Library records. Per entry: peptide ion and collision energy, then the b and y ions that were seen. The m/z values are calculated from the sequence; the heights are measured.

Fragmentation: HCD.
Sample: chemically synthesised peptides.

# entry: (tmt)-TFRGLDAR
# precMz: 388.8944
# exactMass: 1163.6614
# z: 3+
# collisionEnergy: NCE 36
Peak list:
	175.119   24 "y1"
	246.156   100 "y2"
	317.697   8 "b3++"
	331.218   17 "b1"
	346.208   5 "b4++"
	361.183   12 "y3"
	402.750   4 "b5++"
	417.733   2 "y7++"
	460.264   43 "b6++"
	474.267   3 "y4"
	478.286   9 "b2"
	495.782   2 "b7++"
	531.289   15 "y5"
	691.409   2 "b4"

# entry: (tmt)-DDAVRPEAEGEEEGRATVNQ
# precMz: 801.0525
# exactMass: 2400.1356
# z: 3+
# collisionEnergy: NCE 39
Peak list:
	147.076   23 "y1"
	261.119   24 "y2"
	345.197   39 "b1"
	393.719   37 "b5++"
	442.245   11 "b6++"
	460.224   100 "b2"
	461.235   12 "y4"
	506.767   22 "b7++"
	531.261   83 "b3"
	532.273   10 "y5"
	542.285   4 "b8++"
	606.807   29 "b9++"
	630.330   42 "b4"
	635.317   15 "b10++"
	699.839   42 "b11++"
	745.395   30 "y7"
	764.360   46 "b12++"
	828.881   30 "b13++"
	857.392   28 "b14++"
	874.438   14 "y8"
	971.467   29 "y18++"
	1003.480   12 "y9"
	1028.980   14 "y19++"
	1189.544   23 "y11"
	1318.587   6 "y12"
	1389.624   11 "y13"
	1615.719   15 "y15"

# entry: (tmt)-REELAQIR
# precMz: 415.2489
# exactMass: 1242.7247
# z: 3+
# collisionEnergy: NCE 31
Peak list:
	175.119   49 "y1"
	193.639   9 "b1++"
	258.161   10 "b2++"
	288.203   14 "y2"
	322.682   42 "b3++"
	379.224   9 "b4++"
	414.742   35 "b5++"
	416.262   34 "y3"
	478.772   100 "b6++"
	487.299   66 "y4"
	535.314   18 "b7++"
	600.383   30 "y5"
	644.357   1 "b3"
	729.425   9 "y6"
	828.478   7 "b5"
	858.468   7 "y7"
	956.536   11 "b6"

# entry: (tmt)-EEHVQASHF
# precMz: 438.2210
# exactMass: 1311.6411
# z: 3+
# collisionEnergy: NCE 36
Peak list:
	166.086   14 "y1"
	303.145   21 "y2"
	313.161   44 "b3++"
	359.213   28 "b1"
	362.695   10 "b4++"
	390.177   8 "y3"
	426.724   22 "b5++"
	462.243   4 "b6++"
	488.255   100 "b2"
	589.273   3 "y5"
	625.314   72 "b3"
	688.341   3 "y6"
	724.383   21 "b4"
	852.441   6 "b5"

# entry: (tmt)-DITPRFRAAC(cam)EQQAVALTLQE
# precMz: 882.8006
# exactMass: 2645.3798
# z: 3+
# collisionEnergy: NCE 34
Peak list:
	148.060   23 "y1"
	276.119   60 "y2"
	345.197   72 "b1"
	389.203   8 "y3"
	458.281   26 "b2"
	558.330   9 "b7++"
	559.329   23 "b3"
	773.904   36 "b11++"
	837.933   17 "b12++"
	901.962   40 "b13++"
	937.481   60 "b14++"
	987.015   60 "b15++"
	1022.533   100 "b16++"
	1079.075   53 "b17++"
	1129.599   45 "b18++"
	1186.141   13 "b19++"